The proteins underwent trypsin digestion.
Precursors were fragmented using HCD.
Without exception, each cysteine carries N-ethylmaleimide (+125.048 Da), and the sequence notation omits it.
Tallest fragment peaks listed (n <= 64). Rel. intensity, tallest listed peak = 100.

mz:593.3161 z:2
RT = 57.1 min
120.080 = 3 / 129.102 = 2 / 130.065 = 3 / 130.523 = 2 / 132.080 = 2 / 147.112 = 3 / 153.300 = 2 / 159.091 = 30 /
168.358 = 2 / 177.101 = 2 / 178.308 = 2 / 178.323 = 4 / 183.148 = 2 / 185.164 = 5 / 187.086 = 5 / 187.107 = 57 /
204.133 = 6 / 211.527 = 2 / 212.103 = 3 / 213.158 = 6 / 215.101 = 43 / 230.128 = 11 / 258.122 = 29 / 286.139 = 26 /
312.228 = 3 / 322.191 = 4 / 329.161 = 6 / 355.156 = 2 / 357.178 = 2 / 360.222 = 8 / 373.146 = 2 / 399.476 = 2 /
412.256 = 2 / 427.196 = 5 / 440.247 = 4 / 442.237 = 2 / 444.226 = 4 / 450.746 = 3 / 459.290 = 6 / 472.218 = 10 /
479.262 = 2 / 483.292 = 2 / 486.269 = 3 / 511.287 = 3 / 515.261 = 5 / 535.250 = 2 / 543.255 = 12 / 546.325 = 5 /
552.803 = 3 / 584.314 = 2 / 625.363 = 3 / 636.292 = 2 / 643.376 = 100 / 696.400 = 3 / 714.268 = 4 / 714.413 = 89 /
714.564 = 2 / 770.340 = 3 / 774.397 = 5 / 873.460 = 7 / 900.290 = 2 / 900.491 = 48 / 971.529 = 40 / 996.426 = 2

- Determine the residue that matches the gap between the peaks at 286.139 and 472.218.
  Between the peaks lies a gap of 186.079, matching tryptophan (W), for which the residue mass is 186.079.

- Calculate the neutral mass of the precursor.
  Subtract 1.00728 from the m/z and multiply the result by 2: 1184.618 Da.

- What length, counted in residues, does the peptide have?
  The peptide is 12 residues long.

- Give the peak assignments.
  147.112 (y1 +K), 204.133 (y2 +G), 360.222 (y4 +GV), 459.290 (y5 +V), 546.325 (y6 +S), 643.376 (y7 +P), 322.191 (y7(2+)), 714.413 (y8 +A), 900.491 (y9 +W), 450.746 (y9(2+)), 971.529 (y10 +A), 486.269 (y10(2+)), 215.101 (b2 +DV), 286.139 (b3 +A), 472.218 (b4 +W), 543.255 (b5 +A), 129.102 (y1-18), 625.363 (y7-18), 696.400 (y8-18), 442.237 (y9-17(2+)), 187.107 (a2), 444.226 (a4), 515.261 (a5), 584.314 (parent-18(2+)), 230.128 (int(AW-28)), 258.122 (int(AW)), 329.161 (int(AWA)), 440.247 (int(PSVGV)), 159.091 (imm(W))

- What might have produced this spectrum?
  1. DVAWAPSVGVGK, probability 99%